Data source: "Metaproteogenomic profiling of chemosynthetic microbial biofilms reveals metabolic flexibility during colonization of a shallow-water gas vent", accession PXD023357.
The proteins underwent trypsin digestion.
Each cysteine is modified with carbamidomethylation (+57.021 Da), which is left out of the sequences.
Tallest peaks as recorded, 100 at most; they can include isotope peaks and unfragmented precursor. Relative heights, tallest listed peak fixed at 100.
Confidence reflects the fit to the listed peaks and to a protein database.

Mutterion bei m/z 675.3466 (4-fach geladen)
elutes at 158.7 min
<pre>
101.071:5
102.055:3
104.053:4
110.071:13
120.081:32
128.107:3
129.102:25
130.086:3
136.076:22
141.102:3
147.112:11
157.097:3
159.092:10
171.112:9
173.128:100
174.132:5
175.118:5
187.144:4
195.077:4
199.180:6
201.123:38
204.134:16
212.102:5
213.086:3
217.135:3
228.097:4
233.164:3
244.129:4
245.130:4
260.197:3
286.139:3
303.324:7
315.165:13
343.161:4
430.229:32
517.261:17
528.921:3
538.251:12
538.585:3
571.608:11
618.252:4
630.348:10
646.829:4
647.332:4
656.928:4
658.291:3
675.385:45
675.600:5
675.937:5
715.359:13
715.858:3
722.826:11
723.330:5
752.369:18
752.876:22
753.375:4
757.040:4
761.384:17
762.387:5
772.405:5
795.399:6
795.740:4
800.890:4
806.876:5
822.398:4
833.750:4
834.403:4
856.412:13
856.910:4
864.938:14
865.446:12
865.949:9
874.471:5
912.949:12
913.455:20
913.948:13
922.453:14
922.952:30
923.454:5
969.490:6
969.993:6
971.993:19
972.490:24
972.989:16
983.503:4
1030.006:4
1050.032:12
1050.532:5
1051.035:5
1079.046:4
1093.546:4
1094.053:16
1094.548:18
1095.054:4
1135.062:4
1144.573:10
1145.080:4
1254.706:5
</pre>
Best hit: no peptide assigned